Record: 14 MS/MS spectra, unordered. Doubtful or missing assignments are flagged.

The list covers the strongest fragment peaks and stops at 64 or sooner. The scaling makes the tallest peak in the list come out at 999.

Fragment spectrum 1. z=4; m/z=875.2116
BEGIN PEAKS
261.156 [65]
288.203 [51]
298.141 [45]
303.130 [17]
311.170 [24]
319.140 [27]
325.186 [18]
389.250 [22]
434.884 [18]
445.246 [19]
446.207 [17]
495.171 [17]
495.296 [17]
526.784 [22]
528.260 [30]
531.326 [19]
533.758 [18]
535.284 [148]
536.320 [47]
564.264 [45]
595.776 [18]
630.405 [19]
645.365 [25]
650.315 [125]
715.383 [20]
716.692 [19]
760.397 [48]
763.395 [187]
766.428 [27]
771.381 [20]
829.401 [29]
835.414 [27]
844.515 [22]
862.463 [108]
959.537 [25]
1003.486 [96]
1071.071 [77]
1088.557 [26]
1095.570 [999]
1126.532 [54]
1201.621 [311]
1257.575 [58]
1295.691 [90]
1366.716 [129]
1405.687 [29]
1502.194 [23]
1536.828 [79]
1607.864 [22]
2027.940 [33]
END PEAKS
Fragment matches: 261.156 y3, 311.170 internal NPV, 389.250 y4, 531.326 b5, 535.284 b10-H2O^2, 536.320 y5, 760.397 y15-NH3^2, 766.428 y7, 1095.570 y10, 1201.621 b11, 1295.691 y12, 1366.716 y13, 1536.828 y15
ID: VVFGKVNVDENPVISN[Deamidated]TFGIASIPTMMVFKGGK as its M+1 isotope
Assignment confidence: 0.70
Close rivals: VVFGKVN[Deamidated]VDENPVISNTFGIASIPTMMVFKGGK as its M+1 isotope - 0.15; another sequence or form - 0.15

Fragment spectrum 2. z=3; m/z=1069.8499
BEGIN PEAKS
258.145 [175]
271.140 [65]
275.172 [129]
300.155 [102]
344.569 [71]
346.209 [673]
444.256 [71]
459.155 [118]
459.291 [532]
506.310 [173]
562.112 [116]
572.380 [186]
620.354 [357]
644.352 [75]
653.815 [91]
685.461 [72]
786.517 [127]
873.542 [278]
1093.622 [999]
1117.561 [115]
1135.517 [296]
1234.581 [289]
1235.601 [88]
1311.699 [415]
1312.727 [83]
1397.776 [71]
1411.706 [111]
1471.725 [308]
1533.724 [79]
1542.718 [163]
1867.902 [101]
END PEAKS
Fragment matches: 258.145 y2-NH3, 275.172 y2, 300.155 internal ALD, 346.209 y3, 459.155 internal PDMD, 459.291 y4, 506.310 b5, 572.380 y5, 620.354 b6, 685.461 y6, 786.517 y7, 873.542 y8, 1093.622 y10, 1135.517 b11, 1234.581 b12, 1311.699 y12, 1471.725 y13, 1533.724 b15
ID: VVHGINPDMDGVALDMAC[Carbamidomethyl]SMGYSTLLLAQK as its M+1 isotope
Assignment confidence: 0.99

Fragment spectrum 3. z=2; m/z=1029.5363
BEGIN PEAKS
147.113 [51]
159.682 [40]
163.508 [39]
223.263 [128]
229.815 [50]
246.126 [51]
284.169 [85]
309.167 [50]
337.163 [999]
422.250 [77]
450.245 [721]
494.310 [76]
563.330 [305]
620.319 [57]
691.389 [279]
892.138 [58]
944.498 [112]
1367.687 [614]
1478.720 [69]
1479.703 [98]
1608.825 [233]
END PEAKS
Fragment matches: 147.113 y1, 309.167 a3, 337.163 b3, 422.250 a4, 450.245 b4, 563.330 b5, 620.319 y6, 691.389 b6, 944.498 y9, 1367.687 y12, 1478.720 y13-NH3, 1608.825 y14
ID: [Carbamyl]-GVHIIQPYYPNISGEISK
Assignment confidence: 0.40
Close rivals: another sequence or form - 0.60

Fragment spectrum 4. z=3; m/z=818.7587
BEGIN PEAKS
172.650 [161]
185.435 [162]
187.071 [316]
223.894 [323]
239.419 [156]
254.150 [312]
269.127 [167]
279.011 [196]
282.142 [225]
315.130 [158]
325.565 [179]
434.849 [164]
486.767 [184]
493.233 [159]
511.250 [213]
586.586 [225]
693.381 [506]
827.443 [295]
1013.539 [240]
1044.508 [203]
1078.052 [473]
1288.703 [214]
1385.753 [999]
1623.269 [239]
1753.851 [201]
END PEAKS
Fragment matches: 187.071 b2, 282.142 b3-H2O, 511.250 b6-H2O, 693.381 y11^2, 827.443 y6, 1013.539 y16^2, 1288.703 y10, 1385.753 y11
ID: EGIGATVYYNPPVHKTPYYRK as its M+1 isotope
Assignment confidence: 0.85
Close rivals: another sequence or form - 0.15

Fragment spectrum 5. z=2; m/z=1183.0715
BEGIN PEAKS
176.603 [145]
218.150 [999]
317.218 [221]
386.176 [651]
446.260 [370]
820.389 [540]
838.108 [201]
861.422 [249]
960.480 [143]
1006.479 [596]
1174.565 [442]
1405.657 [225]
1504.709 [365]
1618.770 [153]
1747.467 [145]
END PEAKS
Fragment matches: 218.150 y2, 317.218 y3, 386.176 b3, 446.260 y4, 820.389 b7, 861.422 y7, 960.480 y8, 1006.479 b8, 1174.565 precursor-NH3^2, 1405.657 b11, 1504.709 b12, 1618.770 b13
ID: [Carbamyl]-RADYVTAWWNVVNWDEVAK
Assignment confidence: 0.85
Close rivals: another sequence or form - 0.15

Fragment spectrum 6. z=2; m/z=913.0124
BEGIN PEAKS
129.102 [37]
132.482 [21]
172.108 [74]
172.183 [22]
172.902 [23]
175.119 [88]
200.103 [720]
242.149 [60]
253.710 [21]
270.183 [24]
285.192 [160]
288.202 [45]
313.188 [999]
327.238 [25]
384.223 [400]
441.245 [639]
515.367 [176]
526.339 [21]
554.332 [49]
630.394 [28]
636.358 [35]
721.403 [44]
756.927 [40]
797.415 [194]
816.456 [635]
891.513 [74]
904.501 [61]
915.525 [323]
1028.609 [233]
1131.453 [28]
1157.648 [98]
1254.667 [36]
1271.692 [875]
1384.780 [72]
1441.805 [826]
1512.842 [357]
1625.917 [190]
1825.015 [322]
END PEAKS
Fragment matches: 172.108 a2, 175.119 y1, 200.103 b2, 242.149 internal LAG, 270.183 internal LVG, 285.192 a3, 288.202 y2, 313.188 b3, 384.223 b4, 441.245 b5, 515.367 y4, 554.332 b6, 630.394 y5, 636.358 y11^2, 721.403 y13^2, 756.927 y14^2, 797.415 b8, 816.456 y7, 904.501 precursor-NH3^2, 915.525 y8, 1028.609 y9, 1157.648 y10, 1254.667 y11-NH3, 1271.692 y11, 1384.780 y12, 1441.805 y13, 1512.842 y14, 1625.917 y15, 1825.015 precursor
ID: [Carbamyl]-GVLAGINELVGEDKVLR
Assignment confidence: 0.90

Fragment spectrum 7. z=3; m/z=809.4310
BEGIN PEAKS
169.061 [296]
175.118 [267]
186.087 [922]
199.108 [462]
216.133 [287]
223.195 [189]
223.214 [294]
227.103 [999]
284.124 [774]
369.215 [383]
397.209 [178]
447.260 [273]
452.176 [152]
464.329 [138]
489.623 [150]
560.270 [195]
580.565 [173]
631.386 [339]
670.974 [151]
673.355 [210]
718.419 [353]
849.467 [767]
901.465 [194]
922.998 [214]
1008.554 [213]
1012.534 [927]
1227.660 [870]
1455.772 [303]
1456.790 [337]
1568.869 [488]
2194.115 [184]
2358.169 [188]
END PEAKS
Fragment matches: 175.118 y1, 922.998 y15^2
ID: GTVNIPTWARTTLDNLNLDRR
Assignment confidence: 0.25
Close rivals: another sequence or form - 0.75

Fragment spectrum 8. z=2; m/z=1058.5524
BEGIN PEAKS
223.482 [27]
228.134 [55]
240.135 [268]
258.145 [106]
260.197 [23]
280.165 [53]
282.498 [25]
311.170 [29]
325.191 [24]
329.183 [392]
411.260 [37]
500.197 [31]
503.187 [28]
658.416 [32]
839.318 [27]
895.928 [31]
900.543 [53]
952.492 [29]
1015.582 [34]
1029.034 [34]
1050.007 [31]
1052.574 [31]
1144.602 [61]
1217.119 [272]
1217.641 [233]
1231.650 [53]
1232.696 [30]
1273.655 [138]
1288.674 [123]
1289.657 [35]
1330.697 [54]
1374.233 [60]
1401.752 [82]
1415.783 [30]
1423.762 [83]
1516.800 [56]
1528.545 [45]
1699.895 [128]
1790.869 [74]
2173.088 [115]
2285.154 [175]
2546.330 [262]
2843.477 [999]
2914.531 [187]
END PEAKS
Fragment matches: 260.197 y2, 658.416 y5, 895.928 y15^2, 900.543 y7, 952.492 y16^2, 1015.582 y8, 1144.602 y9, 1231.650 y10, 1288.674 y11, 1401.752 y12, 1516.800 y13, 1790.869 y15
ID: VLINC[Carbamidomethyl]DLGSEDEIIRELK
Assignment confidence: 0.90

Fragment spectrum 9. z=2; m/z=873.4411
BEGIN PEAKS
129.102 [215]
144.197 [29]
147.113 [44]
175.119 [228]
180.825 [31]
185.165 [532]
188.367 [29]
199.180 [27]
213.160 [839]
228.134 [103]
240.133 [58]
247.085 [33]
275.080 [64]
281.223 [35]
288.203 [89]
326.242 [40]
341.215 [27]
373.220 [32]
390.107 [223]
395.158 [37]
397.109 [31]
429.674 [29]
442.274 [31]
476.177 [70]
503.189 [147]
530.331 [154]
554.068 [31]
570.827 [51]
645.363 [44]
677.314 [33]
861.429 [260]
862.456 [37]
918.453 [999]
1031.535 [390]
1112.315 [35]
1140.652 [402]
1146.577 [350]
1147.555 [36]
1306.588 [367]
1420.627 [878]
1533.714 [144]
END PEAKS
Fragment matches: 175.119 y1, 185.165 a2, 213.160 b2, 228.134 internal IN, 247.085 internal NC[Carbamidomethyl]-CO, 275.080 internal NC[Carbamidomethyl], 288.203 y2, 326.242 b3, 390.107 internal NC[Carbamidomethyl]D, 503.189 internal INC[Carbamidomethyl]D, 530.331 y4, 645.363 y5, 861.429 y7, 918.453 y8, 1031.535 y9, 1146.577 y10, 1306.588 y11, 1420.627 y12, 1533.714 y13
ID: VLINC[Carbamidomethyl]DLGSEDEIIR
Assignment confidence: 0.99

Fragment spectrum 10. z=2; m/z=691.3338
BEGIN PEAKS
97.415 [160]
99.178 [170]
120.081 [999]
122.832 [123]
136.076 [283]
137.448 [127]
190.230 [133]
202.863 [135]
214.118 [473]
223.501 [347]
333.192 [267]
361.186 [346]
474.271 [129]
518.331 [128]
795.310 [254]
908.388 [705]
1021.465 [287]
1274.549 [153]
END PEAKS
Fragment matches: 120.081 Imm-F, 214.118 b2, 333.192 a3, 361.186 b3, 474.271 b4, 795.310 y7, 908.388 y8, 1021.465 y9
ID: [Carbamyl]-LGFLIC[Carbamidomethyl]EAC[Carbamidomethyl]GAK
Assignment confidence: 0.40
Close rivals: another sequence or form - 0.60

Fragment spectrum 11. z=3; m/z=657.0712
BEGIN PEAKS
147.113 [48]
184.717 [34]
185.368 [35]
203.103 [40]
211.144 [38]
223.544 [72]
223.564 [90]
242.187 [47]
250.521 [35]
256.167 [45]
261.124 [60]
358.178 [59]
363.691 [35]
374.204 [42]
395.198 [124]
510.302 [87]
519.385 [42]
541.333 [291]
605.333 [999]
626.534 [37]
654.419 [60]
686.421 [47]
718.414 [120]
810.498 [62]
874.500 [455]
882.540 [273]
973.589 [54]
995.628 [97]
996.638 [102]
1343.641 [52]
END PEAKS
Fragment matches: 147.113 y1, 211.144 internal LP, 242.187 b2, 256.167 internal VGV, 261.124 internal PY, 358.178 internal PLM[Oxidation], 374.204 internal PYL, 395.198 y3, 541.333 y5-CH4SO, 605.333 y5, 654.419 y6-CH4SO, 686.421 b6, 718.414 y6, 874.500 y8, 882.540 b8, 973.589 y9, 995.628 b9, 996.638 b9+i
ID: LKPYLAPVLVGVLPLM[Oxidation]TK as its M+1 isotope
Assignment confidence: 0.99

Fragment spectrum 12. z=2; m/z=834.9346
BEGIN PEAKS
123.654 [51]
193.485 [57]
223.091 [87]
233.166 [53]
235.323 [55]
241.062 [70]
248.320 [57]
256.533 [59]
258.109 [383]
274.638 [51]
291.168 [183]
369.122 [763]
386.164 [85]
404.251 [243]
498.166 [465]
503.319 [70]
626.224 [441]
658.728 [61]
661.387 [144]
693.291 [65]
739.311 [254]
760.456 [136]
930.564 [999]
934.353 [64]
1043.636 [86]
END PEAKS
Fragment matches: 241.062 b2, 258.109 internal QE, 291.168 y3, 369.122 b3, 404.251 y4, 498.166 b4, 503.319 y5, 626.224 b5, 661.387 y7, 739.311 b6, 760.456 y8, 930.564 y10, 1043.636 y11
ID: C[Pyro-carbamidomethyl]PQEQIGIVASVLSGK
Assignment confidence: 0.75
Close rivals: another sequence or form - 0.25

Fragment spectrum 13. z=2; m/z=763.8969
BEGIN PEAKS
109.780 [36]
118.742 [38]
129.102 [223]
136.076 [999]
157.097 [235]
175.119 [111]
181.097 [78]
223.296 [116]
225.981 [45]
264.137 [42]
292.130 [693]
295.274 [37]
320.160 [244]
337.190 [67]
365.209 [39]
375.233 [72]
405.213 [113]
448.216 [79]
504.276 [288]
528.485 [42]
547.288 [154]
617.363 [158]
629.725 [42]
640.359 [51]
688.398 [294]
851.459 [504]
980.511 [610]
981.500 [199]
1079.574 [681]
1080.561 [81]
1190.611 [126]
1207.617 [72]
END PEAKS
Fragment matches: 129.102 a1, 136.076 Imm-Y, 157.097 b1, 175.119 y1, 292.130 internal YQ, 320.160 b2, 375.233 y3, 448.216 b3, 504.276 y4, 547.288 b4, 617.363 y5, 688.398 y6, 851.459 y7, 980.511 y8, 1079.574 y9, 1190.611 y10-NH3, 1207.617 y10
ID: [Carbamyl]-LYQVEYAIETVR
Assignment confidence: 0.85
Close rivals: another sequence or form - 0.15

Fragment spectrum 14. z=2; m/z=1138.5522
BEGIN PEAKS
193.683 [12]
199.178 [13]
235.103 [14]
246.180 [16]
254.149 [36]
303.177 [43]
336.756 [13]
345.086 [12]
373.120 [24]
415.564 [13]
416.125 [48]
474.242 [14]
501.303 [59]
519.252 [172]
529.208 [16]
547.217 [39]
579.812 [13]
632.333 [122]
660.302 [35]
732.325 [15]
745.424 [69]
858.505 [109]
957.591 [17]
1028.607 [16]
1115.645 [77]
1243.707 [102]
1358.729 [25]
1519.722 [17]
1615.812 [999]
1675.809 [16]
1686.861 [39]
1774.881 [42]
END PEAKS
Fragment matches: 199.178 a2, 303.177 y2, 373.120 internal PC[Carbamidomethyl]D, 519.252 y4, 632.333 y5, 660.302 b6, 745.424 y6, 858.505 y7, 957.591 y8, 1028.607 y9, 1115.645 y10, 1243.707 y12, 1358.729 y13, 1615.812 y15, 1686.861 y16
ID: LLDC[Carbamidomethyl]SAPC[Carbamidomethyl]DGASAVLLLSEQR as its M+1 isotope
Assignment confidence: 0.90

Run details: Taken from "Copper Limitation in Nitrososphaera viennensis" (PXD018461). The material is from Nitrososphaera viennensis EN76. Digestion was done with trypsin. Source instrument: Q Exactive Plus. These are deconvoluted peaks, so an ion of higher charge, the precursor included, can appear at its 1+ m/z.